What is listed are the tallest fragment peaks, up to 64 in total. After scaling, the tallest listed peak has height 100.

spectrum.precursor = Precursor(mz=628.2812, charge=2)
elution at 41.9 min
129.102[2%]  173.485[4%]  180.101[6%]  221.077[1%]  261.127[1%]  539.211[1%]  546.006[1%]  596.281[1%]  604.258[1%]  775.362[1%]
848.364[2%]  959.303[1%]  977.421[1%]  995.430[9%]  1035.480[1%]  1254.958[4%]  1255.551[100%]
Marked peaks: 221.077 = y_2, 261.127 = b_2, 596.281 = precursor-CH4SO^2+, 848.364 = y_8, 977.421 = y_9-H2O, 995.430 = y_9, 1035.480 = b_9, 1255.551 = precursor
Best candidate: LM(ox)FKTEGPDSD, probability 90%
Formula: C53H82N12O21S | Error: +3.2 ppm | Cleavages seen: 3 of 10 | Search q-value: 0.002 | Protein: Cellular tumor antigen p53 (TP53, P04637) | Protein positions: 383-393 | Taxon: Homo sapiens | Neutral mass: 1254.548 Da

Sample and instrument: In terms of species, the sample is from Homo sapiens. Conditions of this sample: run type: fraction series; strain: SK-N-MC expressing HLA-A*02:01; material: cells; health: Ewing sarcoma; treatment: untreated; extract: HLA class I peptides (bb7.2 immunoprecipitation); fraction: 6. Which protease was used? None; the peptides were measured undigested. Mass spectrometer used: Orbitrap Fusion.